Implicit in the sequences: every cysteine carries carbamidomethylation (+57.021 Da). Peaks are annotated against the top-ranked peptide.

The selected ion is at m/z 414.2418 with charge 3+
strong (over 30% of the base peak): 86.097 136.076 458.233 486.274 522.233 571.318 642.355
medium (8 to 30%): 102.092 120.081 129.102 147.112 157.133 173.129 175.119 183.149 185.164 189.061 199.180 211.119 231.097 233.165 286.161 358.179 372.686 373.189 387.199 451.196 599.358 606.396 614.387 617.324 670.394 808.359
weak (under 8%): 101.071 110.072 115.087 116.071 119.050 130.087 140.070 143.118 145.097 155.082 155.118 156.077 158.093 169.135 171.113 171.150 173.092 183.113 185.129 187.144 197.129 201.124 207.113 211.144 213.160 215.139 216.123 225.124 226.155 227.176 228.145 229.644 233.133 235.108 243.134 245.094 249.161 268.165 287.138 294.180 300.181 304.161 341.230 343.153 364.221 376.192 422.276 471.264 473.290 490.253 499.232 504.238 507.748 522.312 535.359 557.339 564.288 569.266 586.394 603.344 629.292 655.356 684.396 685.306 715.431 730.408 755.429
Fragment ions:
86.097: imm(L/I)
157.133: int LA-CO
185.129: int LA
199.180: int IL-CO
226.155: b2
227.176: int IL
228.145: int AR
231.097: y2
245.094: int PM[Oxidation]
286.161: y5^2
300.181: b5^2
341.230: int LAR
358.179: int PM[Oxidation]I
373.189: b3
387.199: y3
422.276: b4-CH4SO
458.233: y4
471.264: int PM[Oxidation]IL
486.274: b4
535.359: b5-CH4SO
571.318: y5
599.358: b5
606.396: b6-CH4SO
642.355: y6
670.394: b6
755.429: y7
Shortlist: {"KPM[Oxidation]ILALARPD": "99%"}
PTMs: oxidation on M3; Elemental formula: C55H97N15O15S; Precursor mass error: +2.1 ppm; Explained intensity: 51%; Observed mass: 1239.704 Da; Order not fixed by the main ion series: K1-P2, P10-D11

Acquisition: Sample origin: Arabidopsis thaliana. Sample conditions: strain: Col-0; material: root; treatment: biotin 150 µM, 1 h; extract: streptavidin pull-down of biotinylated proteins. The digest was prepared with trypsin. The instrument was Q Exactive HF. The peak lists were processed by MaxQuant, which moves fragments of known charge to their 1+ m/z.